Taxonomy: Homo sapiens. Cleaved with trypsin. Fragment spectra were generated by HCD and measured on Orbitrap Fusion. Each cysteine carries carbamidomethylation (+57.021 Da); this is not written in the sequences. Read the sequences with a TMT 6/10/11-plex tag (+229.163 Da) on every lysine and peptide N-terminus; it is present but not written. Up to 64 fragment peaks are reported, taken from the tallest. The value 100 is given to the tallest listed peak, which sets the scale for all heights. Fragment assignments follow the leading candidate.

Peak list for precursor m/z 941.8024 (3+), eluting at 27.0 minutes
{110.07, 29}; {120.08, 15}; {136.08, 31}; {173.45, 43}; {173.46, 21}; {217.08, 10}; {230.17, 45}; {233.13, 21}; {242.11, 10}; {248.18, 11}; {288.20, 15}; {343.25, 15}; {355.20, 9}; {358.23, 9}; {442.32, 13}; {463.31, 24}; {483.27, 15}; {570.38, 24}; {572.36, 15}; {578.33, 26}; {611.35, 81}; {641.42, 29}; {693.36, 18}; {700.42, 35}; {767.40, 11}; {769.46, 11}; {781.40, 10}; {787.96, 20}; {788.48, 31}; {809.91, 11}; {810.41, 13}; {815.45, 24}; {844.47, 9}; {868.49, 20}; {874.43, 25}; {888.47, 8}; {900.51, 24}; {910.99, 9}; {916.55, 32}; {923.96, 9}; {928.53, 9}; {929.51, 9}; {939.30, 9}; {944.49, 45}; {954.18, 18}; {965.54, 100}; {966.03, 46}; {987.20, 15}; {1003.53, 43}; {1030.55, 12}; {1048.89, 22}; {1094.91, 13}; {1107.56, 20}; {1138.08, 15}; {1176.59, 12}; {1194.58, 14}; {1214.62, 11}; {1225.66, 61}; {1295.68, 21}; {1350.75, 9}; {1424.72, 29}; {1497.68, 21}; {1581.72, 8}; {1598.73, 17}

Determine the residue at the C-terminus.
It is arginine (R).

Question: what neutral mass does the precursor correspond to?
The calculation (m/z − 1.00728) × 3 returns 2822.385 Da.

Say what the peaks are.
136.08 immonium Y | 217.08 int(TD) | 230.17 whole tag | 242.11 int(PGS) | 288.20 y2 | 355.20 int(PGSL) | 358.23 b1 | 483.27 y9^2 | 572.36 b3 | 611.35 y5 | 700.42 b4 | 815.45 b5 | 868.49 y8 | 944.49 b6 | 965.54 y9 | 1107.56 b7 | 1194.58 b8 | 1225.66 y11 | 1497.68 b11 | 1581.72 b12-17 | 1598.73 b12

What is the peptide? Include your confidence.
QTLQN[+0.9840]EYSSTDTPYPGSLPPELR
P(correct): 0.99

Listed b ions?
b1, b3, b4, b5, b6, b7, b8, b11 and b12.